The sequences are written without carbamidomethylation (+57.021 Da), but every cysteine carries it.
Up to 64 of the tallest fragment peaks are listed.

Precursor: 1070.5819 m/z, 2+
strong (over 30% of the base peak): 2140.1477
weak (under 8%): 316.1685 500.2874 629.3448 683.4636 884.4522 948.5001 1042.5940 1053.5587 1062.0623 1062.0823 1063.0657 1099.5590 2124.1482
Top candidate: IMAALLENNQTEEGIRLPK, probability 0.90
Cleavages seen: 5 of 18
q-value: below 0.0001
Measured neutral mass: 2139.149 Da
Explained peaks: 2140.1477: precursor | 948.5001: y17++ | 500.2874: b5 | 316.1685: b3 | 683.4636: y6 | 1062.0623: precursor-NH3++ | 1042.5940: y9

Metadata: Source species: Chryseobacterium nematophagum. Recorded for this sample: material: culture supernatant (secreted proteins); time: overnight culture; extract: TCA precipitation. Proteins were subjected to digestion with trypsin. Which instrument? timsTOF HT.